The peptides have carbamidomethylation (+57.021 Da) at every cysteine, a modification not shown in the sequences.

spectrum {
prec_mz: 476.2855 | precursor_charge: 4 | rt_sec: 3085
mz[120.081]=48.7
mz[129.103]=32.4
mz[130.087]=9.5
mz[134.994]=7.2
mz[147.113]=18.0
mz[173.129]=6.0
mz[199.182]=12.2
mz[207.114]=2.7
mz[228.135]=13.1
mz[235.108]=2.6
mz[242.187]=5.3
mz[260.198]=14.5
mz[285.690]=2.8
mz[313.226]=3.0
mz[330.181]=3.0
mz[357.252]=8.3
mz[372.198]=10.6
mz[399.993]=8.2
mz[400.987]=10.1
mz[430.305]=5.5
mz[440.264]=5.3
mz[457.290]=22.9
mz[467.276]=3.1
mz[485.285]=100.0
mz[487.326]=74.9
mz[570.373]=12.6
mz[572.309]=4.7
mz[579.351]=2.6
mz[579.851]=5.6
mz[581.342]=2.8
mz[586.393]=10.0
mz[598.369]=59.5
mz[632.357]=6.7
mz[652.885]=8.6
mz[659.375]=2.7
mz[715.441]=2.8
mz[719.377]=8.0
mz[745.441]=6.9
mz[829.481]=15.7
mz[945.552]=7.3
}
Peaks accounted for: {"y1 +K": 147.11, "y2 +I": 260.20, "y4 +GL": 430.31, "y5 +G": 487.33, "y6 +V": 586.39, "y7 +E": 715.44, "y8 +N": 829.48, "y11²⁺ +SLK": 579.35, "y12²⁺ +F": 652.89, "b4": 372.20, "b5 +L": 485.29, "b6 +I": 598.37, "b7 +F": 745.44, "b9 +SL": 945.55, "y1-H2O": 129.10, "y1-NH3": 130.09, "y2-H2O": 242.19, "b5-H2O": 467.28, "b6-NH3": 581.34, "a5": 457.29, "a6": 570.37, "internal FS-CO": 207.11, "internal GGL": 228.14, "internal FS": 235.11, "imm F": 120.08}
First choice: GRASLIFSLKNEVGGLIK (confidence 0.99)
PTMs: none
Molecular formula: C86H148N24O24
Calculated monoisotopic mass: 1901.1098 Da
Mass error: +1.6 ppm
Intensity explained: 84%
Cleavages seen: 12 of 17
Protein's organism: Homo sapiens
Order taken from the database: G1-S4, S8-L9, G15-L16

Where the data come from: Source species: Homo sapiens. Proteolysis was carried out with trypsin. The technique used to fragment the peptides was HCD.